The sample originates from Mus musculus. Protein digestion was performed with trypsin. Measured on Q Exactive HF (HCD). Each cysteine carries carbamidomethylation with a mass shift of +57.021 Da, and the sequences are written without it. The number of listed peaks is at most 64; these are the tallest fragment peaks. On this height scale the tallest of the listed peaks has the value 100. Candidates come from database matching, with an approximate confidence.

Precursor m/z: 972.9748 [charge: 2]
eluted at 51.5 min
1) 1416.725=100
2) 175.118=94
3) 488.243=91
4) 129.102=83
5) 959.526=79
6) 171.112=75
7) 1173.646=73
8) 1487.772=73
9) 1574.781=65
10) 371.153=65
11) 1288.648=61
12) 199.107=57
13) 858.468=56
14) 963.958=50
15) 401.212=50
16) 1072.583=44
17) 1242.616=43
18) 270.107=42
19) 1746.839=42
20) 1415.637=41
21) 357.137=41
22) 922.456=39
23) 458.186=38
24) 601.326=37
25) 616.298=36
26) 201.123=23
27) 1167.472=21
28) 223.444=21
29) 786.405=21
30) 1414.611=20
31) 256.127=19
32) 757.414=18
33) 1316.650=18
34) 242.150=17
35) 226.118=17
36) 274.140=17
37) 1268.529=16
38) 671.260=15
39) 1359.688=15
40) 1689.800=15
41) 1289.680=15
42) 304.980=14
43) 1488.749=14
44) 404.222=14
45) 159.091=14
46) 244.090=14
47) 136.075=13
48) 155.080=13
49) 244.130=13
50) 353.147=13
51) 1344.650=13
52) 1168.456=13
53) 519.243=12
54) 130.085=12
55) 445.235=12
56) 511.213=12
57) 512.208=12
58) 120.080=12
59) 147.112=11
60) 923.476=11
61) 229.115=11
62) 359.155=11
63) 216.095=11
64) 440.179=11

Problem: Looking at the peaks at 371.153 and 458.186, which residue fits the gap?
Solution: Spacing 87.033 -> serine (S), residue mass 87.032.

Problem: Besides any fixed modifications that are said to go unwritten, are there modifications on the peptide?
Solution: Yes, the peptide is modified: deamidation on N4.

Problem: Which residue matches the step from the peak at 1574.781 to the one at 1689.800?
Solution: That is a gap of 115.019, so it matches asparagine (N) with deamidation (residue mass 115.027).

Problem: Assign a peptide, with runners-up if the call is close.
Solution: TPGN[Deamidated]SAGADTLTTGVISPER (almost certain, 98%)

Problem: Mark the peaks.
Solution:
1416.725: y_14
175.118: y_1
488.243: y_4
959.526: y_9
171.112: a_2
1173.646: y_11
1487.772: y_15
1574.781: y_16
371.153: b_4
1288.648: y_12
199.107: b_2
858.468: y_8
963.958: parent-H2O++
401.212: y_3
1072.583: y_10
270.107: PGN[Deamidated] internal
1746.839: y_18
357.137: PGN[Deamidated]S internal
922.456: y_19++
458.186: b_5
601.326: y_5
201.123: IS internal
256.127: b_3
757.414: y_7
1359.688: y_13
1689.800: y_17
244.090: GAD internal
155.080: PG internal
353.147: b_4-H2O
511.213: b_6-H2O
216.095: SAG internal
440.179: b_5-H2O

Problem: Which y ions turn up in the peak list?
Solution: y1, y3, y4, y5, y7, y8, y9, y10, y11, y12, y13, y14, y15, y16, y17, y18 and y19.